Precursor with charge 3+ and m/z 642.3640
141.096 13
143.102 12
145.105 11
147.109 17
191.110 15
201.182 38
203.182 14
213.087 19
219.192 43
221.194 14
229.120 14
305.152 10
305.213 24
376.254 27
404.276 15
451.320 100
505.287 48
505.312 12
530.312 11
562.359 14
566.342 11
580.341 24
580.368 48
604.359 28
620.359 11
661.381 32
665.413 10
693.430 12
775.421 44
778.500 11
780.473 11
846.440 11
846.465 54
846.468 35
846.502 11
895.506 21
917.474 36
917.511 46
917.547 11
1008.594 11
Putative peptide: [+304.2054]-AEVGNAAIDSLEK[+304.2054] (99%)
Modifications: an iTRAQ 8-plex tag on the N-terminus and an iTRAQ 8-plex tag on K13
Formula: C69[13C]14H141N21[15N]2O28
Precursor error: -1.3 ppm
Explained intensity: 55%
Backbone bonds with an ion: 11 of 12
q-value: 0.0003
Precursor neutral mass: 1924.070 Da
Peak annotations: y1 = 451.320, y2 = 580.368, y4 = 780.473, y5 = 895.506, y6 = 1008.594, b1 = 376.254, b2 = 505.287, b3 = 604.359, b4 = 661.381, b5 = 775.421, b6 = 846.465, b7 = 917.511, y2-H2O = 562.359, int(EV) = 229.120, intact tag = 305.213

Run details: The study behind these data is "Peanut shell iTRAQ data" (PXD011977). The sample was sourced from Arachis hypogaea. Digest: trypsin. The instrument in this experiment was TripleTOF 5600.